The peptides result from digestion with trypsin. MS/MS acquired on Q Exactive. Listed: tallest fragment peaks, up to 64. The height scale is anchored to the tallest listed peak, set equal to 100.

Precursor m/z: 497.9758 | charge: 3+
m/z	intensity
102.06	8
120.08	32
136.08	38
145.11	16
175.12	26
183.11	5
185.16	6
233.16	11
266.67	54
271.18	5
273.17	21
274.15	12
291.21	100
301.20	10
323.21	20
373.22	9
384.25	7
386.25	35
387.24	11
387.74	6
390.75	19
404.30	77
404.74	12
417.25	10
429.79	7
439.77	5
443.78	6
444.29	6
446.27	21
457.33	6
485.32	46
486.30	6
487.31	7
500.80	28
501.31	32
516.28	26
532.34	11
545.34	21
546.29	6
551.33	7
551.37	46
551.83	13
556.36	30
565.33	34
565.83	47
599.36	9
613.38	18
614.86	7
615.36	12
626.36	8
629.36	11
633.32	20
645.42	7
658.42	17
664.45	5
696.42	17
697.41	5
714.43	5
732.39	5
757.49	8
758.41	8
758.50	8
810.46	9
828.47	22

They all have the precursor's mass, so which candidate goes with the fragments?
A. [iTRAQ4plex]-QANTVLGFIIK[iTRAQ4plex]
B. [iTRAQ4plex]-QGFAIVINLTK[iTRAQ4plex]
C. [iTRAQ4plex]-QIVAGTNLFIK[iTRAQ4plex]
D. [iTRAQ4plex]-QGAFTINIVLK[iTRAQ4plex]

[iTRAQ4plex]-QIVAGTNLFIK[iTRAQ4plex], labeled C. Totals of matched b and y ions: 5 for A, 2 for B, 11 for C and 3 for D.

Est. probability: 0.99
Peaks accounted for: y1 at 291.21; y2 at 404.30; y3 at 551.37; b3 at 485.32; b2 at 386.25; F immonium at 120.08; b4 at 556.36; b7 at 828.47; b1 at 273.17; b5 at 613.38; b6-H2O at 696.42; intact tag at 145.11; b7-H2O at 810.46; a3 at 457.33; y4 at 664.45; b6 at 714.43